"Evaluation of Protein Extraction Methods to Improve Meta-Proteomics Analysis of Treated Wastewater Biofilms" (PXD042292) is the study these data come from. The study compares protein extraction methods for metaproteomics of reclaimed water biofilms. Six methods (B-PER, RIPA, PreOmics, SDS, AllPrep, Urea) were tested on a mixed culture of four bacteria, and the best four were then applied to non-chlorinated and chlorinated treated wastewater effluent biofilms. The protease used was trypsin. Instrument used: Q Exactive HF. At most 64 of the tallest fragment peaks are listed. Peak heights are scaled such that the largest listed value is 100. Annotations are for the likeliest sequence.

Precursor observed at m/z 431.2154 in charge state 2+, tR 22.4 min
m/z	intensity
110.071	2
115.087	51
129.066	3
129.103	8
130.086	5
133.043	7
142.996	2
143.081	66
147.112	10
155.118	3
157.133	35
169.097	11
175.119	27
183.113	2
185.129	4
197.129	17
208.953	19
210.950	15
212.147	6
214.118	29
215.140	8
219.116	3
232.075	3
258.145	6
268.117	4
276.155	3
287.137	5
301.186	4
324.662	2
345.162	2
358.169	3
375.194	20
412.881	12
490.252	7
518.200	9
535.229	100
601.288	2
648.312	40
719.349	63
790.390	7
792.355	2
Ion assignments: 535.229 -> y4; 143.081 -> b2; 719.349 -> y6; 115.087 -> a2; 648.312 -> y5; 157.133 -> internal-AI-CO; 214.118 -> b3; 175.119 -> y1; 375.194 -> y3; 518.200 -> y4-NH3; 790.390 -> y7; 133.043 -> imm C(cam); 287.137 -> y2-NH3; 185.129 -> internal-AI; 268.117 -> y4++; 358.169 -> y3-NH3; 232.075 -> internal-C[Carbamidomethyl]A; 324.662 -> y5++
Match: AAAIC[Carbamidomethyl]AER
ID confidence: 0.99
Alternative assignments: nothing close
Modifications: carbamidomethylation on C5
Elemental formula: C34H60N12O12S
Intensity explained: 76%
Protein match: Phosphate acetyltransferase (pta, P0A9M8)
Position in protein: 420-427
Measured neutral mass: 860.416 Da
Order not fixed by the main ion series: A6-E7